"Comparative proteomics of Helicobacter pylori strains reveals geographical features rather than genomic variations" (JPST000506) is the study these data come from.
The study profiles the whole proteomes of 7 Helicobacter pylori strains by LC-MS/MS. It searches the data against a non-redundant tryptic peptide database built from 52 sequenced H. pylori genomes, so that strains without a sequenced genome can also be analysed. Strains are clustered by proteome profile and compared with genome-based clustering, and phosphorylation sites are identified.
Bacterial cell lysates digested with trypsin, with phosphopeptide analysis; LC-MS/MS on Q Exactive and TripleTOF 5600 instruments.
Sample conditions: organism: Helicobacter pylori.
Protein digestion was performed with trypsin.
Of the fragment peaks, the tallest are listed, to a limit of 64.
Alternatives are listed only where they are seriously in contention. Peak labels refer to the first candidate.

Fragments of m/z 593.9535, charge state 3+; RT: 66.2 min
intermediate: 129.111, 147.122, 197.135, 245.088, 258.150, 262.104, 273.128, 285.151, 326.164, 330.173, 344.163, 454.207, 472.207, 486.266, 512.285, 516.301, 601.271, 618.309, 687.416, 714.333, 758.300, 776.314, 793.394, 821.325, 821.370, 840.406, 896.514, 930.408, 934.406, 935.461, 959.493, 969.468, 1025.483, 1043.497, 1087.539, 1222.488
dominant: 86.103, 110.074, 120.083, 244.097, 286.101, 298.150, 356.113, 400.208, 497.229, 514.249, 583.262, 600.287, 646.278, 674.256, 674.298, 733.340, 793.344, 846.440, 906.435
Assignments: 618.309 = y5, 733.340 = y6 +D, 846.440 = y7 +I, 959.493 = y8 +I, 400.208 = b3 +RWG, 514.249 = b4 +N, 674.298 = b5 +C(+57.02), 821.370 = b6 +F, 934.406 = b7 +I, 600.287 = y5-H2O, 601.271 = y5-NH3, 326.164 = b2-NH3, 497.229 = b4-NH3, 129.111 = a1, 646.278 = a5, 906.435 = a7, 472.207 = int. IDQD, 120.083 = immonium F
Possible sequences:
- RWGNC(+57.02)FIIDQDEVK | 99%
Formula: C78H118N22O24S
Cleavages seen: 7 of 13
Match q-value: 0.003
Precursor neutral mass: 1778.839 Da
Order not shown by the fragments: R1-G3, Q10-K14